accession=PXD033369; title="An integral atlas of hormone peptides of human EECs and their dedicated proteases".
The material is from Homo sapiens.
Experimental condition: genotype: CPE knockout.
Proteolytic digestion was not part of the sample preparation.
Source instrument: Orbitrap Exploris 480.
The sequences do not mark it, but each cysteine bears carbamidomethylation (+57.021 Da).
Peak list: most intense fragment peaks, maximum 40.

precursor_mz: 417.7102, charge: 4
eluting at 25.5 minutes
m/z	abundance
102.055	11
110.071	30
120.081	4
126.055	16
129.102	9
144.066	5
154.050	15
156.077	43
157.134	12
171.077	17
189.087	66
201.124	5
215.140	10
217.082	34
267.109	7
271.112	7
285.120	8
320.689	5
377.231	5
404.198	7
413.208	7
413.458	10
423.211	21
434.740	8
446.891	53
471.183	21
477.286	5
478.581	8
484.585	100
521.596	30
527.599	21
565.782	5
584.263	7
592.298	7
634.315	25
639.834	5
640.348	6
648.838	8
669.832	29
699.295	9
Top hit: SEIAHRFKDLGEEH (very strong)
Modified residues: none; Theoretical neutral mass: 1666.8063 Da; Mass error: +3.2 ppm; Matched intensity: 73%; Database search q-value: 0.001; Organism: Bos taurus; Order not fixed by the main ion series: R6-K8, G11-E12
Peak identities: 102.055 imm(E); 110.071 imm(H); 120.081 imm(F); 156.077 y1; 189.087 a2; 217.082 b2; 267.109 y2-H2O; 285.120 y2; 413.208 parent-H2O^4+; 413.458 parent-H2O^4+ iso1; 423.211 y10^3+; 446.891 y11^3+; 471.183 y4; 484.585 y12^3+; 527.599 y13^3+; 565.782 y9^2+; 584.263 y5; 634.315 y10^2+; 669.832 y11^2+; 699.295 y6